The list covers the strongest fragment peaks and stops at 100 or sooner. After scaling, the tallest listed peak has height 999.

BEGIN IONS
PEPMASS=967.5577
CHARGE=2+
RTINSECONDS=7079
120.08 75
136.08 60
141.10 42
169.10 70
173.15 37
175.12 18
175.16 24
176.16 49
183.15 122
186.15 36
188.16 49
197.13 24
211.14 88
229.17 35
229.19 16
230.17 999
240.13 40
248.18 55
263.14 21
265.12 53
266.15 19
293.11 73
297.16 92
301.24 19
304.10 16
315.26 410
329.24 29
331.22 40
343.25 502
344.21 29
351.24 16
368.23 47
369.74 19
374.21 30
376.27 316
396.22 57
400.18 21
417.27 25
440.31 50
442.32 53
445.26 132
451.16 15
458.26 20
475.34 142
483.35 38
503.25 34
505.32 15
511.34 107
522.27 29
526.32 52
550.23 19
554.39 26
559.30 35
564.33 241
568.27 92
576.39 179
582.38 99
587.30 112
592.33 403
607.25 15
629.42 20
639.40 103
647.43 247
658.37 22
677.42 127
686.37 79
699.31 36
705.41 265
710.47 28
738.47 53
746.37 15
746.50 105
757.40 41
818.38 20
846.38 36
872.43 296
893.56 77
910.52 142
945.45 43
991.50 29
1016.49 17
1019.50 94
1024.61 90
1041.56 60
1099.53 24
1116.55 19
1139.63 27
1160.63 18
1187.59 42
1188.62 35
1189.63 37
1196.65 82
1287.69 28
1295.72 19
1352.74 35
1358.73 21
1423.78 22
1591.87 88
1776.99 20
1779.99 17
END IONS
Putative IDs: {"[TMT6plex]-LPAAGVGDMFVATVK[TMT6plex]": 0.90}
Modified residues: a TMT 6/10/11-plex tag on the N-terminus and a TMT 6/10/11-plex tag on K15
Error: -5.4 ppm
Bond coverage: 14 of 14
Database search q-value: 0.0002
Protein: Large ribosomal subunit protein uL14 (RpL23, P48159)
Organism: Drosophila melanogaster
Interpreted peaks: intact tag = 230.17 | b1 = 343.25 | a1 = 315.26 | y1 = 376.27 | y4 = 647.43 | y3 = 576.39 | b8 = 910.52 | y2 = 475.34 | b3 = 511.34 | y5 = 746.50 | b5 = 639.40 | b4 = 582.38 | internal PAAG = 297.16 | y7 = 1024.61 | y14 = 1591.87 | y9 = 1196.65 | y6 = 893.56 | imm F = 120.08 | b9 = 1041.56 | internal PAAGV = 396.22 | b6 = 738.47 | b2 = 440.31 | internal PAA = 240.13 | a3 = 483.35 | b10 iso1 = 1189.63 | y11 = 1352.74 | b10 = 1188.62 | a6 = 710.47 | b11 = 1287.69 | y8 = 1139.63 | a4 = 554.39 | y12 = 1423.78 | b12 = 1358.73 | y4-18 = 629.42 | y10 = 1295.72 | a10 = 1160.63 | internal GDM = 304.10 | internal GDMF = 451.16

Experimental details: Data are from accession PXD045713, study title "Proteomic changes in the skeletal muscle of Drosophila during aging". Derived from Drosophila melanogaster. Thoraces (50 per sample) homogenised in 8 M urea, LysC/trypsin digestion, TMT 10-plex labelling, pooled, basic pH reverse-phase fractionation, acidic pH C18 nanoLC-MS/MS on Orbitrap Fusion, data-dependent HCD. The sample: run type: fraction series; strain: w1118; material: thorax (skeletal muscle), male; mixed conditions: age 1 week and 8 weeks; fraction: 8. The peptides result from digestion with trypsin. For these measurements the instrument was Orbitrap Fusion and fragmentation was done by HCD.